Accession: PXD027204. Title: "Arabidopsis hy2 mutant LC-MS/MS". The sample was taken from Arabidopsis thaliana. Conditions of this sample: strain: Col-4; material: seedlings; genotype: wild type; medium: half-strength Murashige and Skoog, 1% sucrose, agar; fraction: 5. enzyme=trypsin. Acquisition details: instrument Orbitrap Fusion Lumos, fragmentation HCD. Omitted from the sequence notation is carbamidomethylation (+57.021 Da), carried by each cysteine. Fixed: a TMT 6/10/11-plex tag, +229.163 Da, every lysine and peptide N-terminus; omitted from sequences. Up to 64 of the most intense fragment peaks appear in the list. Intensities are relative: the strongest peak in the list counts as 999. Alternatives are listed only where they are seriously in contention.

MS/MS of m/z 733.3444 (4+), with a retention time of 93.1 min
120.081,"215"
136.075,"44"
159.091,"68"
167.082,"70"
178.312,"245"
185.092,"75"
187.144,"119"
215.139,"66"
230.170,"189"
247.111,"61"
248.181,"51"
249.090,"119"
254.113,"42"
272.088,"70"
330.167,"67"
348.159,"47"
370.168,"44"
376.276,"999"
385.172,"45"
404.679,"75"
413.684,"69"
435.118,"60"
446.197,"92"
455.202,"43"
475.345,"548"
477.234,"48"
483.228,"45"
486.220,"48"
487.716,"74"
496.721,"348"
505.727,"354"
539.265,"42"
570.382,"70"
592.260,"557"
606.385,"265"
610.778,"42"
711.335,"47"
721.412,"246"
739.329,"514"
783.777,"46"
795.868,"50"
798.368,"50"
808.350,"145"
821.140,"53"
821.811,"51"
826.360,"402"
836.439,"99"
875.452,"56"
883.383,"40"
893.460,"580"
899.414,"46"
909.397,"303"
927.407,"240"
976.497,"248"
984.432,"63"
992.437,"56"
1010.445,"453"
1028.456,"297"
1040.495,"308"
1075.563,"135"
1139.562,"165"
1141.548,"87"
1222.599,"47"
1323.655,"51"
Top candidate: CSDFSTTIDSSLTM(ox)VM(ox)GDDMVK
Confidence in the match: 0.99
Modified residues: oxidation on M14 and oxidation on M16 | Chemical formula: C115[13C]8H202N26[15N]2O45S4 | Theoretical neutral mass: 2929.3471 Da | Error: +0.5 ppm | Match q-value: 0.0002 | Measured neutral mass: 2929.348 Da | Order not fixed by the main ion series: C1-S2, D9-M14
Interpreted peaks: imm. F (120.081), internal TI-CO (187.144), internal TI (215.139), intact tag (230.170), internal M(ox)V (247.111), internal TM(ox) (249.090), internal TID (330.167), internal TM(ox)V (348.159), y1+ (376.276), internal M(ox)GDD (435.118), y2+ (475.345), b2+ (477.234), b3+ (592.260), y3+ (606.385), a4+ (711.335), y4+ (721.412), b4+ (739.329), a5+ (798.368), b5-H2O+ (808.350), b5+ (826.360), y5+ (836.439), y6-H2O+ (875.452), y6+ (893.460), a6+ (899.414), b6-H2O+ (909.397), b6+ (927.407), y7-CH4SO+ (976.497), b7-H2O+ (1010.445), b7+ (1028.456), y7+ (1040.495), y8-CH4SO+ (1075.563), y8+ (1139.562), b8+ (1141.548), y9-CH4SO+ (1222.599), y10-CH4SO+ (1323.655)